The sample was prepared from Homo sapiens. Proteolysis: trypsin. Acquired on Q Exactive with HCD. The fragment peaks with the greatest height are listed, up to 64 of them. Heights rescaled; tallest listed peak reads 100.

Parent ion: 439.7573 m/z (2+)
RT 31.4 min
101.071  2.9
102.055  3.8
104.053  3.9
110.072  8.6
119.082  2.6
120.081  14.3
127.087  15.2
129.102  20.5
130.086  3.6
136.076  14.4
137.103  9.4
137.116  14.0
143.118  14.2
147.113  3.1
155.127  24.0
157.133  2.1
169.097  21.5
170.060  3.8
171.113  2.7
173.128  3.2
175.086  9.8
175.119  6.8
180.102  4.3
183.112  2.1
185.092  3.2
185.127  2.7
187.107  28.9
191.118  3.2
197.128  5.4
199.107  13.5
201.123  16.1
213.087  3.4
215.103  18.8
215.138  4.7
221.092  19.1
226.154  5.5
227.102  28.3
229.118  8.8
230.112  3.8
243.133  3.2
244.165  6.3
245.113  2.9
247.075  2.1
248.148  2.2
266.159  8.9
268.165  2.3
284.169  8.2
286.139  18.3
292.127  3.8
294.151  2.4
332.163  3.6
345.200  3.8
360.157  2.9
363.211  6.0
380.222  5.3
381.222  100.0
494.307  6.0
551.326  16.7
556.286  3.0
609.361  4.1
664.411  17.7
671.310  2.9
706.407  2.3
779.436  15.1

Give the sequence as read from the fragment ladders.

Precursor neutral mass is 877.500 Da (m/z 439.7573, charge state 2+).

Start at 19.018 (water plus a proton) and follow the y series from the C-terminus:
y1 155.127: +136.109 = K(+8.01)
y2 284.169: +129.042 = E
y3 381.222: +97.053 = P
y4 494.307: +113.085 = L/I
y5 551.326: +57.019 = G
y6 664.411: +113.085 = L/I
y7 779.436: +115.025 = D
Difference between MH+ and the last y ion: 99.07 = V

It matches VDLGLPEK(+8.01), which is 877.500 Da by calculation. Caveat: nothing in these steps tells L from I.

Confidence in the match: almost certain
Ions assigned: 155.13 (y1); 284.17 (y2); 381.22 (y3); 494.31 (y4); 551.33 (y5); 664.41 (y6); 779.44 (y7); 215.10 (b2); 137.12 (y1-18); 266.16 (y2-18); 363.21 (y3-18); 187.11 (a2); 268.17 (internal GLP); 286.14 (internal DLG); 102.06 (imm(E))